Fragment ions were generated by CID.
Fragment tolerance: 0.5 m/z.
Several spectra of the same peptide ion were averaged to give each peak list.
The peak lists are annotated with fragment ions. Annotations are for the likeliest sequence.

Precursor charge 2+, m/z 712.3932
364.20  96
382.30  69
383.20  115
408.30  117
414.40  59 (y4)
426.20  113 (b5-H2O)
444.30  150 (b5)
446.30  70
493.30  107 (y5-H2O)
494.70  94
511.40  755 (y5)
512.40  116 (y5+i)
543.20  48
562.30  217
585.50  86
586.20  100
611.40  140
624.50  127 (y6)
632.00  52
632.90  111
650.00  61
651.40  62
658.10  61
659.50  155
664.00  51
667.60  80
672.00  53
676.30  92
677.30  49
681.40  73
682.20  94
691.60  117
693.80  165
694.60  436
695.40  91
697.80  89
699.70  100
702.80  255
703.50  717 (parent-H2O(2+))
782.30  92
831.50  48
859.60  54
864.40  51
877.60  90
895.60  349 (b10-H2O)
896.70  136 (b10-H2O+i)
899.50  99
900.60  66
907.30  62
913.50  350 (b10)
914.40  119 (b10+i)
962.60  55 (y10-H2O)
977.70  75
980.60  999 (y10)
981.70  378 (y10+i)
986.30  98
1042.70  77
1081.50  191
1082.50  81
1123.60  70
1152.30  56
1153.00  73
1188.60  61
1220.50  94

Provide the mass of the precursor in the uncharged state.
A neutral mass of 1422.772 Da follows from (m/z − 1.00728) × 2.

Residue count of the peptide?
15 residues in total.

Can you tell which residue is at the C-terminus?
It is lysine (K).

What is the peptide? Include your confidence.
SPSATPTSALPPIGK
Match probability: 0.99
Lower-ranked matches: none

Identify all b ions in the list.
b5 and b10.

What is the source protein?
Paired amphipathic helix protein pst1 (pst1, Q09750), residues 442 to 456.

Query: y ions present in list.
y4, y5, y6 and y10.